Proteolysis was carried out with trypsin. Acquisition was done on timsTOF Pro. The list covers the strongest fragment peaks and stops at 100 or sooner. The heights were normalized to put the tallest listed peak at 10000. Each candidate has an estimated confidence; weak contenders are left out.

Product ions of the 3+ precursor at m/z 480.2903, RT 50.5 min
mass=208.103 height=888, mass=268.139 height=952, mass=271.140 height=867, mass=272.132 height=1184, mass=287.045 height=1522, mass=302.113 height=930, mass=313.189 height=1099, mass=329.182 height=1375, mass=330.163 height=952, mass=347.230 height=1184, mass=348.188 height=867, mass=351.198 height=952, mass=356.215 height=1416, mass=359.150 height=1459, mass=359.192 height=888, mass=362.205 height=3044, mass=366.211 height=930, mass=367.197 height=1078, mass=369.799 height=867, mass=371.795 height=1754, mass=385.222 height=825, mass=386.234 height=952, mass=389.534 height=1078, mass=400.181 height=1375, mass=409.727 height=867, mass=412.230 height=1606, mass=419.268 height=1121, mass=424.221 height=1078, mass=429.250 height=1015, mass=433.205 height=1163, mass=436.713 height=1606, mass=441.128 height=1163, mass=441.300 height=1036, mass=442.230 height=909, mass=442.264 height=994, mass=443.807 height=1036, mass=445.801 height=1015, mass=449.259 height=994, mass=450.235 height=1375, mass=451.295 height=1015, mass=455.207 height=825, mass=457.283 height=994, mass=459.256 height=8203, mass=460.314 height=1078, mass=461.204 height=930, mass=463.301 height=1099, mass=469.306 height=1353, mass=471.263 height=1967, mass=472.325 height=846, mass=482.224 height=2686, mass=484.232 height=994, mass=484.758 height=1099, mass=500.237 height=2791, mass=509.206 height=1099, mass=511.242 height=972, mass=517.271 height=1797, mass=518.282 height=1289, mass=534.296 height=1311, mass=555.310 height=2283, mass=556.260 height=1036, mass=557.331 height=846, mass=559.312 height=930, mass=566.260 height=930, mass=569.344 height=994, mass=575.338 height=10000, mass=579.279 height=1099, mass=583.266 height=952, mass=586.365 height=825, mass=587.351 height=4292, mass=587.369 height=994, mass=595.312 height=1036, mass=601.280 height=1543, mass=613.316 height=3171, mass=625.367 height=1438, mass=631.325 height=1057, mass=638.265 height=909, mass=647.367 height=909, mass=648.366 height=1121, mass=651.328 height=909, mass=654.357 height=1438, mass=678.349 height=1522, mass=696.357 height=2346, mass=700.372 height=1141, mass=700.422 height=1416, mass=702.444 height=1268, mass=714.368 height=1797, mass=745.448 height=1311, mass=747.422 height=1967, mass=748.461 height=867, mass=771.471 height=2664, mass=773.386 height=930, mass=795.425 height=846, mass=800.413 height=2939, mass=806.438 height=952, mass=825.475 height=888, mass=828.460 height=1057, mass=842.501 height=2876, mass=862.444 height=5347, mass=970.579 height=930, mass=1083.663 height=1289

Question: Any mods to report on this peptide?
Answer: No, there is none to report.

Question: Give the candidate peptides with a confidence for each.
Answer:
  IELLQAALKPNTK, probability 99%

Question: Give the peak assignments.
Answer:
y4: 459.256
y5: 587.351
y3: 362.205
y8: 842.501
y7: 771.471
b3: 356.215
y6: 700.422
b4: 469.306
y10: 1083.663
internal LQA: 313.189
b4-H2O: 451.295
y5-H2O: 569.344
y7(2+): 386.234
y9: 970.579
y4-NH3: 442.230
y8-NH3: 825.475
internal QAA: 271.140

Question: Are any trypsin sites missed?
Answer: It has none.

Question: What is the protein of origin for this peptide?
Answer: Cystathionine gamma-lyase (LOC110524183, A0A8C7NL74, Oncorhynchus mykiss), residues 143 to 155; number of other genes with the same peptide: 3.

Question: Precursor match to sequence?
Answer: By calculation the m/z is 480.2924, which means an error of -4.5 ppm.